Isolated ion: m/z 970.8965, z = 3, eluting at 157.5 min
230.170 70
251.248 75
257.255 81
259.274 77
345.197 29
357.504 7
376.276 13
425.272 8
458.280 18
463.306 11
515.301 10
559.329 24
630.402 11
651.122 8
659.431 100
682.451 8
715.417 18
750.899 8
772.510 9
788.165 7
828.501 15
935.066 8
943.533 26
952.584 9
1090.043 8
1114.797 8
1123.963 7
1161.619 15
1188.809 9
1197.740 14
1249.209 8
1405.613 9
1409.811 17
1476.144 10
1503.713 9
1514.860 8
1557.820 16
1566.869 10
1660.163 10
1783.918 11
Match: (+229.16)-DLTVGIDNSK(+229.16)PDNIPTLPVSK(+229.16)
Confidence in the match: 99%
Could also be: -
Modified residues: a TMT 6/10/11-plex tag on the N-terminus, a TMT 6/10/11-plex tag on K10 and a TMT 6/10/11-plex tag on K21 | Precursor error: -0.2 ppm | Matched intensity: 45% | Protein match: Phosphoglucomutase / phosphopentomutase (MGAL_10B075946, A0A8B6C4A8) | Protein's organism: Mytilus galloprovincialis | Order taken from the database: V4-G5, N8-K10, P11-D12, N13-T16, P18-V19
Identified fragments: 230.170 is intact tag | 345.197 is b1 | 376.276 is y1 | 458.280 is b2 | 463.306 is y2 | 559.329 is b3 | 659.431 is y4 | 715.417 is b5 | 772.510 is y5 | 828.501 is b6 | 943.533 is b7 | 1197.740 is y9 | 1409.811 is y11

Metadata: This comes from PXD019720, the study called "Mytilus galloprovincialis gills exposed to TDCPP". The analysed material came from Mytilus galloprovincialis. The sample: run type: fraction series; material: gills; mixed conditions: control, solvent control (acetone) and TDCPP 10 µg/L at 7 and 28 days; extract: high pH reversed-phase peptide fraction; fraction: fraction 6. The digestion used trypsin. The spectra were recorded on LTQ Orbitrap Elite.